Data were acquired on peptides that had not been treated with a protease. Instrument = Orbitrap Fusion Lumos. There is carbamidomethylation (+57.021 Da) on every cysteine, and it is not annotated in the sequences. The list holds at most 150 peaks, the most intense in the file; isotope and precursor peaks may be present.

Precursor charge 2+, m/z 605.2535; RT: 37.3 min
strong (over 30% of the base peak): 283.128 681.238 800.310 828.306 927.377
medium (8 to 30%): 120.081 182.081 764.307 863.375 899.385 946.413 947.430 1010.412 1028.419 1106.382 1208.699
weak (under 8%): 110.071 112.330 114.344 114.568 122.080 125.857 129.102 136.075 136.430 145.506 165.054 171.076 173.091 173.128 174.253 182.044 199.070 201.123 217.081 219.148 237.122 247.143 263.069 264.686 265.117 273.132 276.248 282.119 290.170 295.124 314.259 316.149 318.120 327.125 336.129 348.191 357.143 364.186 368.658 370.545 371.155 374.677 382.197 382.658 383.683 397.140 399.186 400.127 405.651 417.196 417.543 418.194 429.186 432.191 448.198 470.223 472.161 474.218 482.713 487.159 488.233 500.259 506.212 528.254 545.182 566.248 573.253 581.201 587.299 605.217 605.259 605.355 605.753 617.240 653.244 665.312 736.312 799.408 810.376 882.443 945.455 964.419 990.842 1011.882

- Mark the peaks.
  y1+ +Y (182.081); y2+ +T (283.128); y3+ +V (382.197); y7+ (810.376); y8+ +H (947.430); y8++ (474.218); b2+ +DM[Oxidation] (263.069); b3+ +H (400.127); b4+ +S (487.159); b6+ +GH (681.238); b7+ +F (828.306); b8+ +V (927.377); b9+ +T (1028.419); y2-H2O+ (265.117); y3-H2O+ (364.186); b2-CH4SO+ (199.070); b3-CH4SO+ (336.129); b6-CH4SO+ (617.240); b7-CH4SO+ (764.307); b7-H2O++ (405.651); b8-CH4SO+ (863.375); b9-CH4SO+ (964.419); b9-H2O+ (1010.412); a6+ (653.244); a7+ (800.310); a8+ (899.385); precursor-CH4SO++ (573.253); internal-VT-CO (173.128); internal-VT (201.123); internal-FV-CO (219.148); internal-FV (247.143); internal-HSG (282.119); internal-FVT (348.191); internal-SGHF (429.186); immonium H (110.071); immonium F (120.081); immonium Y (136.075)

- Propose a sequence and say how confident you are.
  DM[Oxidation]HSGHFVTY
How sure: secure

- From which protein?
  Ubiquitin carboxyl-terminal hydrolase 30 (USP30, Q70CQ3, Homo sapiens), residues 447 to 456.

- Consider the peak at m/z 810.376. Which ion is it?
  mz=810.376; ion=y7+; description=the last 7 residues (SGHFVTY), charge 1+

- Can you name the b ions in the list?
  b2, b3, b4, b6, b7, b8 and b9.

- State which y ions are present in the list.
  y1, y2, y3, y7 and y8.